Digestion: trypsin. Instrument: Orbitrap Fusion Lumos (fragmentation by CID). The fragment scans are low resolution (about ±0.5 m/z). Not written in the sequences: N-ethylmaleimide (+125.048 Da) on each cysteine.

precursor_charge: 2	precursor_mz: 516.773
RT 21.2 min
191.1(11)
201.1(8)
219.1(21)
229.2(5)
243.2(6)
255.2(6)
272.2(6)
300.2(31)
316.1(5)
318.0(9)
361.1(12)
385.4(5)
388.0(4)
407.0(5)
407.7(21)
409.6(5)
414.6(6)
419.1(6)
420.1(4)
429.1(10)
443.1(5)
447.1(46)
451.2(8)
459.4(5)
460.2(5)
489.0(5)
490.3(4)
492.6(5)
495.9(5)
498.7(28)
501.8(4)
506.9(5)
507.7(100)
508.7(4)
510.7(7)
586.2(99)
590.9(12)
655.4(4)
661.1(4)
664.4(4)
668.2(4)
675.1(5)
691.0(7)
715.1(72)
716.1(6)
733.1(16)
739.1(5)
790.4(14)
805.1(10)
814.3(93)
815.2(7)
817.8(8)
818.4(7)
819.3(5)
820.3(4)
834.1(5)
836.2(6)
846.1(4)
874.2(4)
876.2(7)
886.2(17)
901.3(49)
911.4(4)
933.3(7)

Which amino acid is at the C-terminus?
K (lysine).

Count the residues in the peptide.
Residues: 9.

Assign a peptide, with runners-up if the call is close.
  MSVEPQTLK	confident, 99%

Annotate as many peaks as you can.
- p-H2O++, 507.7
- y5, 586.2
- y7, 814.3
- y6, 715.1
- y8, 901.3
- b4, 447.1
- y7++, 407.7
- b2, 219.1
- b8, 886.2
- y3, 361.1
- a2, 191.1
- b4-H2O, 429.1
- b3, 318.0
- y8++, 451.2
- y7 isotope, 815.2
- y6 isotope, 716.1
- y4, 489.0